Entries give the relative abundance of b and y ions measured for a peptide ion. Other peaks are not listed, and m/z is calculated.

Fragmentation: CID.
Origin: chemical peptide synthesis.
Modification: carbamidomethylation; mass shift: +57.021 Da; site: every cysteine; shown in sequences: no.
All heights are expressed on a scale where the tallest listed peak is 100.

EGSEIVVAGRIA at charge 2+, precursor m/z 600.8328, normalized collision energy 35
#1 [187.071, 2] b2
#2 [203.139, 8] y2
#3 [274.103, 2] b3
#4 [343.221, 2] y7²⁺
#5 [359.240, 10] y3
#6 [399.763, 2] y8²⁺
#7 [403.146, 9] b4
#8 [416.262, 84] y4
#9 [464.285, 2] y9²⁺
#10 [487.299, 86] y5
#11 [499.767, 100] b10²⁺
#12 [507.801, 9] y10²⁺
#13 [516.230, 21] b5
#14 [536.311, 7] y11²⁺
#15 [556.309, 76] b11²⁺
#16 [586.367, 77] y6
#17 [615.298, 25] b6
#18 [685.436, 76] y7
#19 [714.367, 31] b7
#20 [785.404, 55] b8
#21 [798.520, 16] y8
#22 [842.425, 6] b9
#23 [927.562, 4] y9
#24 [998.527, 39] b10
#25 [1014.594, 2] y10

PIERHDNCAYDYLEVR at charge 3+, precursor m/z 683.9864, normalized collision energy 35
#1 [211.144, 5] b2
#2 [258.661, 5] y4²⁺
#3 [274.187, 48] y2
#4 [340.187, 10] b3
#5 [374.690, 12] b6²⁺
#6 [397.706, 10] y6²⁺
#7 [403.230, 29] y3
#8 [431.712, 24] b7²⁺
#9 [479.237, 12] y7²⁺
#10 [496.288, 19] b4
#11 [511.727, 52] b8²⁺
#12 [514.756, 12] y8²⁺
#13 [516.314, 48] y4
#14 [547.246, 100] b9²⁺
#15 [594.771, 10] y9²⁺
#16 [628.777, 67] b10²⁺
#17 [633.347, 21] b5
#18 [651.793, 86] y10²⁺
#19 [679.377, 24] y5
#20 [686.291, 5] b11²⁺
#21 [709.306, 7] y11²⁺
#22 [748.374, 24] b6
#23 [767.823, 21] b12²⁺
#24 [777.836, 19] y12²⁺
#25 [794.404, 86] y6
#26 [824.365, 17] b13²⁺
#27 [855.886, 19] y13²⁺
#28 [862.417, 19] b7
#29 [888.886, 88] b14²⁺
#30 [920.408, 95] y14²⁺
#31 [938.420, 19] b15²⁺
#32 [957.468, 90] y7
#33 [976.950, 17] y15²⁺
#34 [1022.447, 5] b8
#35 [1028.505, 24] y8
#36 [1093.484, 10] b9
#37 [1188.535, 10] y9
#38 [1302.578, 12] y10

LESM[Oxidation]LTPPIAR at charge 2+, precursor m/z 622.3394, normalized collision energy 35
#1 [243.134, 3] b2
#2 [246.156, 3] y2
#3 [327.700, 2] y6²⁺
#4 [330.166, 5] b3
#5 [359.240, 2] y3
#6 [456.293, 4] y4
#7 [457.760, 5] y8²⁺
#8 [477.201, 6] b4
#9 [501.276, 34] y9²⁺
#10 [553.346, 100] y5
#11 [565.797, 6] y10²⁺
#12 [590.285, 38] b5
#13 [654.393, 40] y6
#14 [691.333, 40] b6
#15 [767.477, 19] y7
#16 [788.386, 4] b7
#17 [885.439, 2] b8
#18 [914.513, 4] y8
#19 [998.523, 5] b9
#20 [1001.545, 13] y9
#21 [1069.560, 3] b10

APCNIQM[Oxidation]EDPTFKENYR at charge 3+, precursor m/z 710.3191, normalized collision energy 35
#1 [329.128, 3] b3
#2 [355.185, 2] y5²⁺
#3 [428.719, 2] y6²⁺
#4 [443.171, 3] b4
#5 [452.225, 5] y3
#6 [479.243, 3] y7²⁺
#7 [527.769, 100] y8²⁺
#8 [556.255, 7] b5
#9 [581.268, 11] y4
#10 [585.283, 15] y9²⁺
#11 [649.804, 6] y10²⁺
#12 [684.313, 8] b6
#13 [723.322, 7] y11²⁺
#14 [787.351, 23] y12²⁺
#15 [831.349, 1] b7
#16 [839.366, 2] b14²⁺
#17 [843.893, 13] y13²⁺
#18 [856.431, 8] y6
#19 [896.387, 1] b15²⁺
#20 [900.915, 23] y14²⁺
#21 [957.479, 2] y7
#22 [960.391, 4] b8
#23 [980.930, 35] y15²⁺
#24 [1029.456, 2] y16²⁺
#25 [1054.532, 10] y8
#26 [1075.418, 47] b9

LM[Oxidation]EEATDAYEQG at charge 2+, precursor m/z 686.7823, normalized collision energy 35
#1 [204.098, 7] y2
#2 [261.127, 2] b2
#3 [333.140, 23] y3
#4 [390.169, 6] b3
#5 [496.204, 57] y4
#6 [519.212, 22] b4
#7 [567.241, 28] y5
#8 [590.249, 41] b5
#9 [691.297, 11] b6
#10 [783.316, 34] y7
#11 [806.324, 39] b7
#12 [854.353, 12] y8
#13 [877.361, 92] b8
#14 [983.395, 7] y9
#15 [1040.424, 100] b9
#16 [1169.467, 47] b10

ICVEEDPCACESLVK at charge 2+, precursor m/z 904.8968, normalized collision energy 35
#1 [274.122, 5] b2
#2 [359.265, 2] y3
#3 [373.190, 6] b3
#4 [446.297, 5] y4
#5 [502.233, 7] b4
#6 [532.249, 2] y9²⁺
#7 [575.340, 4] y5
#8 [631.276, 7] b5
#9 [718.805, 3] y12²⁺
#10 [735.371, 11] y6
#11 [746.303, 31] b6
#12 [768.339, 9] y13²⁺
#13 [806.408, 6] y7
#14 [848.355, 8] y14²⁺
#15 [966.438, 4] y8
#16 [1003.386, 4] b8
#17 [1063.491, 100] y9
#18 [1074.423, 7] b9
#19 [1178.518, 45] y10
#20 [1234.454, 3] b10
#21 [1307.561, 22] y11
#22 [1363.496, 5] b11
#23 [1436.603, 24] y12
#24 [1450.528, 2] b12
#25 [1535.672, 20] y13
#26 [1563.612, 4] b13
#27 [1662.681, 7] b14

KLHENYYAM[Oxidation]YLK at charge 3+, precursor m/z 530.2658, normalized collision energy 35
#1 [242.186, 2] b2
#2 [254.648, 2] b4²⁺
#3 [260.197, 3] y2
#4 [311.669, 8] b5²⁺
#5 [321.170, 6] y5²⁺
#6 [379.245, 36] b3
#7 [393.201, 34] b6²⁺
#8 [402.702, 17] y6²⁺
#9 [423.260, 7] y3
#10 [474.732, 70] b7²⁺
#11 [484.233, 4] y7²⁺
#12 [508.288, 7] b4
#13 [510.251, 13] b8²⁺
#14 [570.296, 17] y4
#15 [583.769, 7] b9²⁺
#16 [605.776, 11] y9²⁺
#17 [622.331, 5] b5
#18 [641.333, 100] y5
#19 [665.300, 12] b10²⁺
#20 [674.306, 6] y10²⁺
#21 [721.842, 13] b11²⁺
#22 [730.848, 14] y11²⁺
#23 [785.394, 13] b6
#24 [804.396, 58] y6
#25 [948.457, 3] b7
#26 [967.459, 9] y7
#27 [1081.502, 2] y8
#28 [1166.530, 1] b9

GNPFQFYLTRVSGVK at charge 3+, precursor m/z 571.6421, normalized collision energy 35
#1 [172.072, 2] b2
#2 [430.272, 3] y8²⁺
#3 [511.803, 2] y9²⁺
#4 [585.338, 11] y10²⁺
#5 [649.367, 6] y11²⁺
#6 [722.901, 10] y12²⁺
#7 [771.427, 100] y13²⁺

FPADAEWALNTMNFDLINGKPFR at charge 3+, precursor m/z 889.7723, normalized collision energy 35
#1 [302.682, 5] y5²⁺
#2 [316.166, 5] b3
#3 [359.703, 5] y6²⁺
#4 [416.245, 5] y7²⁺
#5 [419.240, 48] y3
#6 [431.193, 14] b4
#7 [472.787, 6] y8²⁺
#8 [502.230, 11] b5
#9 [530.301, 5] y9²⁺
#10 [547.335, 9] y4
#11 [604.357, 86] y5
#12 [631.272, 25] b6
#13 [660.857, 14] y11²⁺
#14 [718.399, 36] y6
#15 [726.377, 19] y12²⁺
#16 [776.901, 27] y13²⁺
#17 [817.352, 33] b7
#18 [831.484, 20] y7
#19 [833.922, 38] y14²⁺
#20 [925.983, 66] y16²⁺
#21 [944.568, 12] y8
#22 [1001.473, 34] b9
#23 [1019.022, 100] y17²⁺
#24 [1059.595, 17] y9
#25 [1083.544, 55] y18²⁺
#26 [1115.516, 16] b10
#27 [1119.062, 16] y19²⁺
#28 [1125.038, 3] b20²⁺
#29 [1173.565, 3] b21²⁺
#30 [1176.576, 36] y20²⁺
#31 [1206.663, 11] y10
#32 [1216.563, 12] b11
#33 [1260.621, 9] y22²⁺
#34 [1320.706, 11] y11
#35 [1347.604, 11] b12
#36 [1461.647, 5] b13
#37 [1608.715, 2] b14
#38 [1723.742, 8] b15
#39 [1836.826, 2] b16

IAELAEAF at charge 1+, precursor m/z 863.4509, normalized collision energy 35
#1 [314.171, 4] b3
#2 [427.255, 4] b4
#3 [498.292, 12] b5
#4 [550.287, 4] y5
#5 [627.335, 32] b6
#6 [679.330, 4] y6
#7 [698.372, 100] b7
#8 [750.367, 4] y7

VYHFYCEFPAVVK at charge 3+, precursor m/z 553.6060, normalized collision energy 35
#1 [246.181, 2] y2
#2 [257.173, 10] y5²⁺
#3 [330.708, 9] y6²⁺
#4 [400.198, 2] b3
#5 [416.287, 4] y4
#6 [435.684, 16] b6²⁺
#7 [475.244, 10] y8²⁺
#8 [500.205, 34] b7²⁺
#9 [513.340, 100] y5
#10 [547.266, 4] b4
#11 [573.739, 44] b8²⁺
#12 [622.266, 2] b9²⁺
#13 [657.784, 3] b10²⁺
#14 [660.408, 38] y6
#15 [698.840, 4] y11²⁺
#16 [707.318, 9] b11²⁺
#17 [710.330, 9] b5
#18 [756.853, 5] b12²⁺
#19 [780.371, 6] y12²⁺
#20 [789.451, 24] y7
#21 [870.360, 5] b6
#22 [949.481, 1] y8
#23 [999.403, 16] b7
#24 [1146.471, 4] b8

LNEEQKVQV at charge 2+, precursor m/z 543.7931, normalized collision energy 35
#1 [228.134, 46] b2
#2 [246.145, 22] y2
#3 [345.213, 7] y3
#4 [357.177, 13] b3
#5 [371.690, 2] b6²⁺
#6 [421.224, 10] b7²⁺
#7 [430.230, 19] y7²⁺
#8 [473.308, 17] y4
#9 [485.254, 100] b8²⁺
#10 [486.219, 38] b4
#11 [487.251, 9] y8²⁺
#12 [601.367, 21] y5
#13 [614.278, 21] b5
#14 [730.409, 19] y6
#15 [742.373, 15] b6
#16 [841.441, 70] b7
#17 [859.452, 38] y7
#18 [969.500, 6] b8
#19 [973.495, 2] y8